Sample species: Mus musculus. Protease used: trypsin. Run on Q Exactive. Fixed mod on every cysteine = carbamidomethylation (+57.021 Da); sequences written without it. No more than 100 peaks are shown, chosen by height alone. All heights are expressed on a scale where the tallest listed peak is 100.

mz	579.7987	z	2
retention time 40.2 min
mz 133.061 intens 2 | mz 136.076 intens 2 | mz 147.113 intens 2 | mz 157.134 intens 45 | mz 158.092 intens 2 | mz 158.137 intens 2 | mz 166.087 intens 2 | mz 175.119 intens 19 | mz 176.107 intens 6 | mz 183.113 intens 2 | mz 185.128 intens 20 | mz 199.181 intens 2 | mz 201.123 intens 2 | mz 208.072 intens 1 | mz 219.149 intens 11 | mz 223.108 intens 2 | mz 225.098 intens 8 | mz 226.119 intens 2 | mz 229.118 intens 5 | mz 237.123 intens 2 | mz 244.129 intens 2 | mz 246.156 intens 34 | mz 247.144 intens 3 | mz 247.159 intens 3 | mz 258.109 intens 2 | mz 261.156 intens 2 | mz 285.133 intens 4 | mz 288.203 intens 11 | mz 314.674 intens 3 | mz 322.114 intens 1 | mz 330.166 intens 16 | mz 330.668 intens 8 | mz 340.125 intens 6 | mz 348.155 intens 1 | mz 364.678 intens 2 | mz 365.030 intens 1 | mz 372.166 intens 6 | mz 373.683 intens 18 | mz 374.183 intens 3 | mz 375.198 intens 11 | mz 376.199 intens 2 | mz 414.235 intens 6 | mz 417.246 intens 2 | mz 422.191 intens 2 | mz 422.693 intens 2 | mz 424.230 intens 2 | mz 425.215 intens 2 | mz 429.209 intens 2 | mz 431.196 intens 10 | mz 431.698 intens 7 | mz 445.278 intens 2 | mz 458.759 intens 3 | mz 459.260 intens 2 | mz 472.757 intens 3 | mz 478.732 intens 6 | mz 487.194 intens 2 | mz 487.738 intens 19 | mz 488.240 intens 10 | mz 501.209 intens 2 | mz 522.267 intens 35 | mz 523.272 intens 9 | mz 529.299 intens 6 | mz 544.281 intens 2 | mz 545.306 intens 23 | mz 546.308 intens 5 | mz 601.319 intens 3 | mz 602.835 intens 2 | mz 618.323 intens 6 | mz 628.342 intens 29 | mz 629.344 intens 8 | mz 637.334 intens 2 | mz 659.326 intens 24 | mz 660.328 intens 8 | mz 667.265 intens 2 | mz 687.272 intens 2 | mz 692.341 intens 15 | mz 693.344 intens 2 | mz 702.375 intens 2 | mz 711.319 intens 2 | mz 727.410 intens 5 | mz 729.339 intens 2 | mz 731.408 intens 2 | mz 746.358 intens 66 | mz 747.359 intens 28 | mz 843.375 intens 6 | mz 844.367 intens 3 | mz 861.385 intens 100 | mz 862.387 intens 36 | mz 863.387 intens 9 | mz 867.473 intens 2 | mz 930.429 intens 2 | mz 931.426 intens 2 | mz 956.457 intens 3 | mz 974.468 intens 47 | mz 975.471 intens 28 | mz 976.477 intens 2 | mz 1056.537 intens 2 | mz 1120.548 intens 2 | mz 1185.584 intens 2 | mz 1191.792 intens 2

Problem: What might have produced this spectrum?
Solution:
  ALIDSHFEAR, probability 0.99

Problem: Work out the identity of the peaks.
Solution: y7 (861.385), y6 (746.358), y8 (974.468), a2 (157.134), y7 13C (862.387), y4 (522.267), y2 (246.156), y8 13C (975.471), y6 13C (747.359), y5 (659.326), b2 (185.128), y8++ (487.738), y1 (175.119), y6++ (373.683), y5++ (330.166), y3 (375.198), y7++ (431.196), y8++ 13C (488.240), y7 13C2 (863.387), y4 13C (523.272), int(SH) (225.098), y5++ 13C (330.668), y5 13C (660.328), y7++ 13C (431.698), y8-H2O++ (478.732), int(DSH) (340.125), int(SHF) (372.166), y7-H2O (843.375), int(ID) (229.118), int(HF) (285.133), y6++ 13C (374.183), y2 13C (247.159), y8-H2O (956.457), y9++ (544.281), y7-H2O++ (422.191), y1-NH3 (158.092), y6-H2O++ (364.678), a2 13C (158.137), int(SHFE) (501.209), b6 (637.334), y8 13C2 (976.477), int(ID-CO) (201.123), y3 13C (376.199), int(DSHF) (487.194), y7-H2O++ 13C (422.693), int(FEA) (348.155), int(DSH-H2O) (322.114)

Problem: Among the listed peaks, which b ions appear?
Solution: b2 and b6.